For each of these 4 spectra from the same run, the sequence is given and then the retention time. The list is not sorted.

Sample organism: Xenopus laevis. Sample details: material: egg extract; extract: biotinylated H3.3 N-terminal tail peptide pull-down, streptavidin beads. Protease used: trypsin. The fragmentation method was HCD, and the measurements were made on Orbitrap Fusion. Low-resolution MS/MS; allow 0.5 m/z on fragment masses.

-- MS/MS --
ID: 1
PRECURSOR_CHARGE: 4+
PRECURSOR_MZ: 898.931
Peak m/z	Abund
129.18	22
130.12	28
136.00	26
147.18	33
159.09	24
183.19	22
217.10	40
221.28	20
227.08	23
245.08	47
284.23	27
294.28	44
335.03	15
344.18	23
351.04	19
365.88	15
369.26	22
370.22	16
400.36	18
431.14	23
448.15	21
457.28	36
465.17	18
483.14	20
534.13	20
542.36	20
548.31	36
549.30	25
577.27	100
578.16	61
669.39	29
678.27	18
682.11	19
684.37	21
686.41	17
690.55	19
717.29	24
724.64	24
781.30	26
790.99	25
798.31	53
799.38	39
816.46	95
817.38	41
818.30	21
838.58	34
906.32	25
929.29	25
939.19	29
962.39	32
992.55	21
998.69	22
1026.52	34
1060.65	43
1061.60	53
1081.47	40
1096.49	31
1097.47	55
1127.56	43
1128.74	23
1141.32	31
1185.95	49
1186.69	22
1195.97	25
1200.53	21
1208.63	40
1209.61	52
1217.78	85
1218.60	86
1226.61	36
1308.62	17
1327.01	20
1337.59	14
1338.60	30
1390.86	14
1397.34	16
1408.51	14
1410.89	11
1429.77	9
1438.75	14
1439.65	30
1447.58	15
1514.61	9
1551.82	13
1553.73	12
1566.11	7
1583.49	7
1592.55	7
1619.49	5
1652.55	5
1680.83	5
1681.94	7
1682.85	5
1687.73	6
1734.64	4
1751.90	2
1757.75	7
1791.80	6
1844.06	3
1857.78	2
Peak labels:
| m/z | ion |
|---|---|
| 129.18 | y1-H2O+ |
| 130.12 | y1-NH3+ |
| 136.00 | immonium Y |
| 147.18 | y1+ |
| 159.09 | immonium W |
| 294.28 | y2+ |
| 448.15 | b4+ |
| 577.27 | y4+ |
| 717.29 | b7+ |
| 816.46 | b8+ |
| 817.38 | b8+ 13C |
| 838.58 | y6+ |
| 1026.52 | y8+ |
| 1060.65 | b10+ |
| 1097.47 | y9+ |
| 1127.56 | b21++ |
| 1208.63 | y10-H2O+ or y21-H2O++ |
| 1217.78 | y21++ |
| 1226.61 | y10+ |
| 1429.77 | y25-H2O++ |
| 1438.75 | y25++ or b14-H2O+ |
| 1681.94 | b16-H2O+ |
First choice: IGYNPATVPFVPISGWHGDNMLEASTNM[Oxidation]PWFK
Match probability: 0.99
Elution time: 106.7 minutes

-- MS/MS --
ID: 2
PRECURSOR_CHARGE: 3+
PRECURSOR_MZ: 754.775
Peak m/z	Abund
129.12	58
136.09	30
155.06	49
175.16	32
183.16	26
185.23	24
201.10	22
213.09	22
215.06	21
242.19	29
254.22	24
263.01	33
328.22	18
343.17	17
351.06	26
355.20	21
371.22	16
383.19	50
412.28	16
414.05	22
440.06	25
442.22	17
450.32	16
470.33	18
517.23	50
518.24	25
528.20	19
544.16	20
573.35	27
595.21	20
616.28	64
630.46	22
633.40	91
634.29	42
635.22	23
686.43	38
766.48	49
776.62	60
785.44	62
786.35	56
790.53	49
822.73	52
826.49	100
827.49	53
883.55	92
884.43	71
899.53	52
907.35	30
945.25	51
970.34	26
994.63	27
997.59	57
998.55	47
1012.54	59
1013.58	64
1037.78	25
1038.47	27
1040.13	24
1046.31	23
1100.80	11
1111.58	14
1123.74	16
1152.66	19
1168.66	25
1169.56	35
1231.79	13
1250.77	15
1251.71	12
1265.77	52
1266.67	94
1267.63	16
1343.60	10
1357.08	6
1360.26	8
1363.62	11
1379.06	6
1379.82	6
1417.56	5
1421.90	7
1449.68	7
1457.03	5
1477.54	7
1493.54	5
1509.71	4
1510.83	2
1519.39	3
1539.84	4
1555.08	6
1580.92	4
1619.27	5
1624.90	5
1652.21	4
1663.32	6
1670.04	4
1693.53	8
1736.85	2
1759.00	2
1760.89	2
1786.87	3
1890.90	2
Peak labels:
| m/z | ion |
|---|---|
| 175.16 | y1+ |
| 242.19 | b2+ |
| 343.17 | a3+ |
| 371.22 | b3+ |
| 414.05 | y7++ |
| 442.22 | y8++ |
| 517.23 | y4+ |
| 573.35 | b5+ |
| 616.28 | y5+ |
| 633.40 | y12++ |
| 686.43 | b6+ |
| 785.44 | b7+ |
| 826.49 | y7+ |
| 827.49 | y7+ 13C |
| 883.55 | y8+ |
| 994.63 | y9-H2O+ |
| 997.59 | b9+ |
| 1012.54 | y9+ |
| 1111.58 | y10+ |
| 1168.66 | y11+ |
| 1250.77 | b12+ |
| 1251.71 | b12+ 13C |
| 1265.77 | y12+ |
| 1379.82 | b13+ |
First choice: LKESDIVIVPGVEGPIVTQIR
Match probability: 0.98
Elution time: 80.6 minutes

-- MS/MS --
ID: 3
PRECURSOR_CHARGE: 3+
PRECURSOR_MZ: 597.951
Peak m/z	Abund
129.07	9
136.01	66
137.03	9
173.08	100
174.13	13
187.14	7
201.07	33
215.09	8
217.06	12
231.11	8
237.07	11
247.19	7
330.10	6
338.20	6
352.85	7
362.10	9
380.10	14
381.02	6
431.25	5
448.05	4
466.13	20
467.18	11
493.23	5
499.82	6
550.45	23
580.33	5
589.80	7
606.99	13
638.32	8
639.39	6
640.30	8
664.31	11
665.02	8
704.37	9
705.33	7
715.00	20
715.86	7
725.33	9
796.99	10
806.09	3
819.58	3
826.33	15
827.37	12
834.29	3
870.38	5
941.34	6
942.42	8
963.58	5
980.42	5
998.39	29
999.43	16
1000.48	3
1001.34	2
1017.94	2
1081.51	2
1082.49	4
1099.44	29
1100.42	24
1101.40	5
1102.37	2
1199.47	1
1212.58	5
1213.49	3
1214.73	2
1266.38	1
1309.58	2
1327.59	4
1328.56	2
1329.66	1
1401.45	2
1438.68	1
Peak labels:
| m/z | ion |
|---|---|
| 129.07 | y1-H2O+ |
| 136.01 | immonium Y |
| 173.08 | a2+ |
| 201.07 | b2+ |
| 466.13 | y3+ |
| 499.82 | y9++ |
| 550.45 | y10++ |
| 580.33 | b5+ |
| 606.99 | y11++ |
| 638.32 | y5+ |
| 664.31 | y12++ |
| 715.00 | y13++ |
| 725.33 | y6+ |
| 826.33 | y7+ |
| 941.34 | y8+ |
| 980.42 | y9-H2O+ |
| 998.39 | y9+ |
| 999.43 | y9+ 13C |
| 1081.51 | y10-H2O+ |
| 1082.49 | y10-NH3+ |
| 1099.44 | y10+ |
| 1100.42 | y10+ 13C |
| 1212.58 | y11+ |
| 1213.49 | y11+ 13C |
| 1327.59 | y12+ |
| 1328.56 | y12+ 13C |
First choice: SLYTDITGDTSGDYRK
Match probability: 0.99
Elution time: 40.1 minutes

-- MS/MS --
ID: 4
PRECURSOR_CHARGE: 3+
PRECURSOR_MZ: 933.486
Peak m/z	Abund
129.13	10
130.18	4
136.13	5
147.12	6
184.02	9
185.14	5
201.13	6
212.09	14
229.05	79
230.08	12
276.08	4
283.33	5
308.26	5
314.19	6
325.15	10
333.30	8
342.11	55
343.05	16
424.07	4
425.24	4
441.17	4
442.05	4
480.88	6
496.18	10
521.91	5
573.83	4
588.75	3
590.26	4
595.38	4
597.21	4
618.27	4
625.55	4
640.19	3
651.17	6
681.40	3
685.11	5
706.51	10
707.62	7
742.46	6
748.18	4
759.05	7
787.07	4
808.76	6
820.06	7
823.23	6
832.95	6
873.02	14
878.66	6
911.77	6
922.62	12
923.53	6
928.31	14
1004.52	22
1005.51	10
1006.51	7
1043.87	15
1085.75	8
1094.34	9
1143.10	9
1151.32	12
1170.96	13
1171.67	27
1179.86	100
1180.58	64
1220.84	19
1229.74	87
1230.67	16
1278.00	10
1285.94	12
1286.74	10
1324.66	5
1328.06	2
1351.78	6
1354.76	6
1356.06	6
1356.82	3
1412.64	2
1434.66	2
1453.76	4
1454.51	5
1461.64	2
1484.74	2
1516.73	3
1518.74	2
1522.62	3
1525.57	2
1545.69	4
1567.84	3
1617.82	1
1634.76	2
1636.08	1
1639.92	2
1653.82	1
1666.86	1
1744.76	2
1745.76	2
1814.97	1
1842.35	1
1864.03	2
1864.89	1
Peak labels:
| m/z | ion |
|---|---|
| 129.13 | y1-H2O+ |
| 136.13 | immonium Y |
| 147.12 | y1+ |
| 201.13 | a2+ |
| 212.09 | b2-NH3+ or b4-H2O++ |
| 229.05 | b2+ |
| 314.19 | a3+ |
| 325.15 | b3-NH3+ |
| 333.30 | y3+ |
| 342.11 | b3+ |
| 441.17 | b4+ |
| 496.18 | y4+ |
| 706.51 | y6+ |
| 759.05 | y13++ |
| 873.02 | y15++ |
| 922.62 | y16++ |
| 1004.52 | y9+ |
| 1005.51 | y9+ 13C |
| 1043.87 | y18++ |
| 1094.34 | y19++ |
| 1143.10 | b21-H2O++ |
| 1151.32 | y20++ |
| 1170.96 | y21-NH3++ or y21-H2O++ |
| 1179.86 | y21++ |
| 1285.94 | y23++ |
| 1516.73 | y13+ |
| 1744.76 | y15+ |
| 1745.76 | y15+ 13C |
First choice: NNLVGNTNQVEVLQRDPNSPLYSVK
Match probability: 0.99
Elution time: 59.8 minutes